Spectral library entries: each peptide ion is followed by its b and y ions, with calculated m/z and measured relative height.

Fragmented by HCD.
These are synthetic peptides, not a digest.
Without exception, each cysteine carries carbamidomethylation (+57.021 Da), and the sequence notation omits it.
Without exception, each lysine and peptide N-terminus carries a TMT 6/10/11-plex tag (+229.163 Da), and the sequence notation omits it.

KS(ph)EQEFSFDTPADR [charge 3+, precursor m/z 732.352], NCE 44
175.119	100	y1
181.095	2	y3(2+)
290.146	7	y2
294.218	11	b1(2+)
361.183	3	y3
377.717	3	b2(2+)
458.236	25	y4
506.267	3	b4(2+)
559.283	56	y5
570.789	3	b5(2+)
587.428	4	b1
674.310	4	y6
821.379	3	y7
908.411	5	y8
1055.479	3	y9

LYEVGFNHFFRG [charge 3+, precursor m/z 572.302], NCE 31
232.140	5	y2
332.172	57	y5(2+)
343.254	13	b1
379.209	37	y3
389.193	27	y6(2+)
462.727	12	y7(2+)
491.238	33	y8(2+)
506.318	23	b2
526.277	93	y4
540.772	29	y9(2+)
595.314	25	b8(2+)
635.360	100	b3
663.336	59	y5
668.848	8	b9(2+)
686.825	5	y11(2+)
734.429	30	b4
742.382	4	b10(2+)
777.379	39	y6
791.450	73	b5
924.448	7	y7
938.518	20	b6
981.469	18	y8
1052.561	29	b7
1080.537	2	y9

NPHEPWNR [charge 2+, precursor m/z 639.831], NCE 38
175.119	27	y1
344.213	100	b1
354.187	7	b4(2+)
402.714	6	b5(2+)
419.701	7	y6(2+)
441.266	9	b2
468.228	9	y7(2+)
552.775	8	b7(2+)
572.294	92	y4
578.325	26	b3
701.337	17	y5
707.367	69	b4
935.448	87	y7
1104.542	8	b7

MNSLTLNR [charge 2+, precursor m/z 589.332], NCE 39
175.119	100	y1
289.162	10	y2
361.211	35	b1
402.246	7	y3
475.254	26	b2
503.294	13	y4
562.286	72	b3
616.378	11	y5
675.370	57	b4
703.410	16	y6
776.417	74	b5
817.453	33	y7
889.501	17	b6

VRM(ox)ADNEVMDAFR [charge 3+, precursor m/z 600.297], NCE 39
175.119	54	y1
243.174	15	b2(2+)
322.187	6	y2
329.239	7	b1
393.224	100	y3
409.723	10	b5(2+)
466.745	3	b6(2+)
491.227	4	y8(2+)
508.251	22	y4
531.266	13	b7(2+)
580.800	6	b8(2+)
639.292	38	y5
703.834	10	b10(2+)
738.360	22	y6
739.352	7	b11(2+)
867.403	12	y7
981.446	21	y8
1096.473	1	y9
1167.510	4	y10

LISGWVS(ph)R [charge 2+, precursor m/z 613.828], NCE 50
175.119	19	y1
343.254	100	b1
456.338	36	b2
543.370	34	b3
600.392	56	b4

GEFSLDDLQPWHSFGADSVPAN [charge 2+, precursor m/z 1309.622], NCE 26
301.151	37	y3
400.219	3	y4
416.234	5	b2
563.303	3	b3
650.335	2	b4
730.337	2	y8
763.419	4	b5
827.907	5	b12(2+)
871.423	5	b13(2+)
877.405	3	y9
878.446	16	b6
944.957	5	b14(2+)
964.437	4	y10
973.468	3	b15(2+)
993.473	18	b7
1008.986	9	b16(2+)
1066.500	40	b17(2+)
1101.496	12	y11
1106.557	6	b8
1110.016	20	b18(2+)
1159.550	100	b19(2+)
1208.076	3	b20(2+)
1234.615	29	b9
1243.595	16	b21(2+)
1384.628	8	y13
1517.747	2	b11
1625.771	1	y15
1654.806	2	b12

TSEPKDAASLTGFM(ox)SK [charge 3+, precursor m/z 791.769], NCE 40
305.675	1	y3(2+)
331.218	26	b1
376.276	49	y1
418.250	19	b2
463.308	44	y2
501.305	10	b5(2+)
547.292	58	b3
558.819	100	b6(2+)
594.337	27	b7(2+)
610.343	5	y3
629.856	31	b8(2+)
644.345	4	b4
673.372	46	b9(2+)
729.914	16	b10(2+)
757.412	5	y4
780.438	12	b11(2+)
808.948	18	b12(2+)
814.433	5	y5
915.481	6	y6
999.516	3	b15(2+)
1116.630	15	b6
1186.634	2	y9
1187.667	7	b7
1257.671	2	y10
1258.704	6	b8
1345.736	4	b9
1998.025	2	b15

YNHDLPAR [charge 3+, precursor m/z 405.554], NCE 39
172.108	5	y3(2+)
175.119	61	y1
246.156	11	y2
322.671	29	b3(2+)
343.209	83	y3
354.693	5	y6(2+)
380.185	62	b4(2+)
393.234	38	b1
436.727	2	b5(2+)
456.293	59	y4
507.276	100	b2
571.320	23	y5
644.335	3	b3
759.362	5	b4

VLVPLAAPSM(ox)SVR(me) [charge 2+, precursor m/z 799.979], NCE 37
189.135	16	y1
288.203	3	y2
329.239	59	b1
375.235	3	y3
442.323	100	b2
541.391	70	b3
638.444	1	b4
706.355	2	y6
751.528	5	b5
777.392	1	y7
822.565	6	b6
848.429	1	y8
893.602	9	b7
1058.566	9	y10
1157.635	1	y11
1270.719	2	y12

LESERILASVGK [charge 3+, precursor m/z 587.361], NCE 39
343.254	35	b1
376.276	85	y1
422.740	47	b5(2+)
433.297	100	y2
472.297	43	b2
479.282	13	b6(2+)
532.366	37	y3
535.824	12	b7(2+)
536.856	24	y8(2+)
559.329	30	b3
571.343	8	b8(2+)
601.377	10	y9(2+)
614.859	13	b9(2+)
619.398	62	y4
644.893	20	y10(2+)
688.371	39	b4
690.435	63	y5
692.904	6	b11(2+)
709.414	23	y11(2+)
844.473	7	b5
916.603	21	y7
957.557	5	b6
1228.710	10	b9

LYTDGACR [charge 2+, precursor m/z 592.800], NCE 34
175.119	22	y1
335.150	2	y2
343.254	23	b1
406.187	1	y3
463.208	100	y4
506.318	10	b2
578.235	4	y5
607.365	5	b3
679.283	7	y6
722.392	58	b4
779.414	10	b5
842.346	20	y7
850.451	19	b6
1010.481	6	b7

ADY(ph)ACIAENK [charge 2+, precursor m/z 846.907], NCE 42
301.207	35	b1
376.276	46	y1
416.234	100	b2
490.319	40	y2
619.361	15	y3
659.264	22	b3
690.398	27	y4
730.301	19	b4
803.482	9	y5
890.332	23	b5
963.513	8	y6
1003.416	10	b6
1034.550	4	y7
1074.453	6	b7

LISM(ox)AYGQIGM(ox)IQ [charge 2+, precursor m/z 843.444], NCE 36
147.076	61	y1
260.160	71	y2
343.254	30	b1
407.196	6	y3
456.338	39	b2
464.217	5	y4
543.370	21	b3
577.301	3	y5
690.406	35	b4
761.443	100	b5
924.506	38	b6
981.528	28	b7
1109.586	60	b8
1222.670	7	b9
1279.692	11	b10
1426.727	1	b11